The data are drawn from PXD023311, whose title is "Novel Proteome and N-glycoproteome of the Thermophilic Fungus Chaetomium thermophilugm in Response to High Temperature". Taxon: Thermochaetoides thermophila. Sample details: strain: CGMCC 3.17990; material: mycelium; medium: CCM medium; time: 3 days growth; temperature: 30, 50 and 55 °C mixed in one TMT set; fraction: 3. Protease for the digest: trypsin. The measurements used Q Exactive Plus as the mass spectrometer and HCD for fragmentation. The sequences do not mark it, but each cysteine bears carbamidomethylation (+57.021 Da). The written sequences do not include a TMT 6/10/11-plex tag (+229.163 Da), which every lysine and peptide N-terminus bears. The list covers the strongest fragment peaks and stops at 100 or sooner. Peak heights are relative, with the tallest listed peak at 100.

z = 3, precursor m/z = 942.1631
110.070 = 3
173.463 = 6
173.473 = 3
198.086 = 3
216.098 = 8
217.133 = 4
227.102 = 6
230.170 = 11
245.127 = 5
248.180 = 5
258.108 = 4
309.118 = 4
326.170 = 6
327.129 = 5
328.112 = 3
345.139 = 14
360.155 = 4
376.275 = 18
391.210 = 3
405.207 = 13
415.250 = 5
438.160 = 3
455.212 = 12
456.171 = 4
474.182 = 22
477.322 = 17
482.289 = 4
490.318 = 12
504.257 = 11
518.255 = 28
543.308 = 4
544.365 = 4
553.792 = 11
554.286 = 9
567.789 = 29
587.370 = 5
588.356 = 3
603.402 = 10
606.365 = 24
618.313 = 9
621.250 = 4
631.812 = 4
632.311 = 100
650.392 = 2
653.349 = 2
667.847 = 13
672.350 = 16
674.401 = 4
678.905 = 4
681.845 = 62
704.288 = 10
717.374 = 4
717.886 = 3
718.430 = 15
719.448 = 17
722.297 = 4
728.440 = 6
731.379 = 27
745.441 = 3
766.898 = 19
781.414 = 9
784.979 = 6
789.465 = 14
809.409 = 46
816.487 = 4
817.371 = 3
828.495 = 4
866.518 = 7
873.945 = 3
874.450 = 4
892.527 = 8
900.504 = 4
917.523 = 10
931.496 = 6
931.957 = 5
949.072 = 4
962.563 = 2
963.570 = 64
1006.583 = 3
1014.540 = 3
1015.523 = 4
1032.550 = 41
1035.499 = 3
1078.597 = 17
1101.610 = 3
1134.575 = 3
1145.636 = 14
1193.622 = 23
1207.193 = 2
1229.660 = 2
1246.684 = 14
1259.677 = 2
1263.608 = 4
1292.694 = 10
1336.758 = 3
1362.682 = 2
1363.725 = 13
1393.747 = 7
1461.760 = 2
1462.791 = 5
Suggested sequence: NAQEHPEVEVVAVN[Deamidated]DPFIETK
ID confidence: 0.99
Precursor error: -0.8 ppm; Backbone bonds with an ion: 18 of 20; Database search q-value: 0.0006; Species: Chaetomium thermophilum; Observed mass: 2823.467 Da; Order not shown by the fragments: N1-A2, P6-E7
Annotation:
632.311: b9^2+
963.570: y6
681.845: b10^2+
809.409: b5
567.789: b8^2+
518.255: b7^2+
731.379: b11^2+
606.365: y3
1193.622: y8
766.898: b12^2+
376.275: y1
1078.597: y7
719.448: y4
477.322: y2
672.350: b4
1363.725: y10
405.207: b5^2+
455.212: int PEVE
230.170: cleaved tag
1292.694: y9
781.414: a5
866.518: y5
326.170: int PEV
227.102: int PE
1462.791: y11
245.127: int PF
415.250: b2
543.308: b3
217.133: int PF-CO
258.108: int QE
360.155: int DPF
1263.608: b9
874.450: b14^2+ isotope
482.289: y6^2+
110.070: Imm-H
1035.499: b7
588.356: y3-H2O
1134.575: b8
873.945: b14^2+
328.112: int N[Deamidated]DP
1461.760: b11
653.349: int PEVEVV
1362.682: b10